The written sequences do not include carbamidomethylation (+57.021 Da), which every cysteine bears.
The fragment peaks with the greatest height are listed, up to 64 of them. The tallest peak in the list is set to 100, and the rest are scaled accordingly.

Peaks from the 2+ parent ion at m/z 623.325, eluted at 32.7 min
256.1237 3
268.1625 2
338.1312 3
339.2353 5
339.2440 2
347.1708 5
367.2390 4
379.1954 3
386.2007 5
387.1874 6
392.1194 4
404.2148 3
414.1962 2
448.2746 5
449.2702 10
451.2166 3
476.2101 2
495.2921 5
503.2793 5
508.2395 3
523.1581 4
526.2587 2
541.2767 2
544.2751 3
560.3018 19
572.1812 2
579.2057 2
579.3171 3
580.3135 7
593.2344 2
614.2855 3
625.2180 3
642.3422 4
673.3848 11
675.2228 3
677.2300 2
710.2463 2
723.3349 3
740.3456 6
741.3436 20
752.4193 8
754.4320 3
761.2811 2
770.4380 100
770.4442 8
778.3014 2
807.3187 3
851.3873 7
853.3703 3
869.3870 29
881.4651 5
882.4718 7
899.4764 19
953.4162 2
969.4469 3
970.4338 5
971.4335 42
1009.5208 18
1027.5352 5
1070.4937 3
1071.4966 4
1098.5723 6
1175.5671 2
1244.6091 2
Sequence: FAQEPLGVQEK
Reliability: confident, 99%
PTMs: none
Molecular formula: C56H88N14O18
Theoretical neutral mass: 1244.6401 Da
Matched intensity: 48%
Cleavages seen: 8 of 10
Neutral mass: 1244.635 Da
Residues the ladder does not order: Q9-K11
Matched peaks: y7+ 770.4380, y5+ 560.3018, y8+ 899.4764, y9-H2O+ 1009.5208, y6+ 673.3848, y7-H2O+ 752.4193, y3-NH3+ 387.1874, y10+ 1098.5723, b3+ 347.1708, int. PLGVQ 495.2921, y4+ 503.2793, y9+ 1027.5352, y8-H2O+ 881.4651, y3-H2O+ 386.2007, y3+ 404.2148, y10-NH3++ 541.2767, b4+ 476.2101, int. GVQE 414.1962, int. PLG 268.1625

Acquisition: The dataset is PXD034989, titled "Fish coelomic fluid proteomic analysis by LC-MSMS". Protein cleavage by trypsin. Instrument for these spectra: timsTOF Pro.